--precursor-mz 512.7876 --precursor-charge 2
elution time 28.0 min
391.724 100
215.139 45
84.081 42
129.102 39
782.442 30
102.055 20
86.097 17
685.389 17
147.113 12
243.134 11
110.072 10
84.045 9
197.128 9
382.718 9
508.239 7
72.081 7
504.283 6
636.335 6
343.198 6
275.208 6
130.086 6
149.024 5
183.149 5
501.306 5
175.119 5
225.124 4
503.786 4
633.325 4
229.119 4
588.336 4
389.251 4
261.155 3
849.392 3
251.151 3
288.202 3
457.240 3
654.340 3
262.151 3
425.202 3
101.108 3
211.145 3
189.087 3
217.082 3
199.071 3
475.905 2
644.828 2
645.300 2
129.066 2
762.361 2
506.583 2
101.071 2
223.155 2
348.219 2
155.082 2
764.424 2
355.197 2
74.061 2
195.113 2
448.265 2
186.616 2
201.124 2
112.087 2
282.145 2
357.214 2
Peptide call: ELPPSPEKK (99%)
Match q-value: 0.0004
Protein match: Microtubule-associated protein 4 (MAP4, P27816)
Neutral mass: 1023.561 Da
Peak labels: imm E-H2O (84.05), imm K-NH3 (84.08), imm L/I (86.10), imm K (101.11), a1 (102.06), y1-H2O (129.10), y1-NH3 (130.09), y1 (147.11), internal LP-CO (183.15), internal PP (195.11), internal LP (211.15), a2 (215.14), b2-H2O (225.12), b2 (243.13), y2 (275.21), internal PPS (282.15), y6++ (343.20), internal PEK (355.20), y7-H2O++ (382.72), y7++ (391.72), y8++ (448.27), y4 (501.31), p-H2O++ (503.79), internal PPSPE (508.24), y5 (588.34), internal PPSPEK (636.34), y6 (685.39), y7-H2O (764.42), y7 (782.44)
Apparently also in the isolation window: KVELSESEEDKGGK, charge 3, m/z 512.26; its peaks: y3 (261.16), b3 (357.21), y4 (389.25), y6 (633.33), y7 (762.36), y8 (849.39)

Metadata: Species listed for the study: Homo sapiens and Mus musculus. Digestion: trypsin. The mass spectrometer used for acquisition was Q Exactive.